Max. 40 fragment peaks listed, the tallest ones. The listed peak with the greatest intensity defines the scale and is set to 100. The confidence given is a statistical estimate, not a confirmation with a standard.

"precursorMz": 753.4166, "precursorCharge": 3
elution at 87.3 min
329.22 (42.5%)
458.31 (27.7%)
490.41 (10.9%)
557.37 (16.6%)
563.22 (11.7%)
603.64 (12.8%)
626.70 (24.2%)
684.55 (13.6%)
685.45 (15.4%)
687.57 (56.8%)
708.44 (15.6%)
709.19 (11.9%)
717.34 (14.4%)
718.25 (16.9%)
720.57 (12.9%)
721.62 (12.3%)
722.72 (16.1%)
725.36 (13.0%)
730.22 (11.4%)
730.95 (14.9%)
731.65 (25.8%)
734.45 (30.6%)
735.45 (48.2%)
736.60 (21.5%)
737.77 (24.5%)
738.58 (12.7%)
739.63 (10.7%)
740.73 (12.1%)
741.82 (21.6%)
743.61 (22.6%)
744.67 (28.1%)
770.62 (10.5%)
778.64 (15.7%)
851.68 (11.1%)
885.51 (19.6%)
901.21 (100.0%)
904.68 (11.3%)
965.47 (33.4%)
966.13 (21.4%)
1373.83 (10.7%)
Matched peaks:
329.22: y3
458.31: y4
557.37: y5
685.45: y6
885.51: y8
904.68: b6
1373.83: b10
687.57: b10++
730.95: b11++
851.68: b13++
901.21: b14++
778.64: b12-H2O++
965.47: y17++ or b15++
Likeliest peptide: [+229.1629]-VQTFQALENISLQVEPGR (confidence 90%)
Elemental formula: C97[13C]4H165N26[15N]O31
Monoisotopic mass: 2257.2269 Da
Precursor error: +0.5 ppm
Matched intensity: 43%
Backbone bonds with an ion: 7 of 17

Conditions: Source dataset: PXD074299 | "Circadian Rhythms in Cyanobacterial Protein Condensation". Material from Synechococcus elongatus PCC 7942 = FACHB-805 was analysed. Recorded for this sample: strain: PCC 7942; time: dawn; extract: soluble supernatant fraction. The proteins had been digested by trypsin. Instrument = Orbitrap Fusion Lumos; fragmentation = CID. Fragment masses are of low resolution, good to about 0.5 m/z.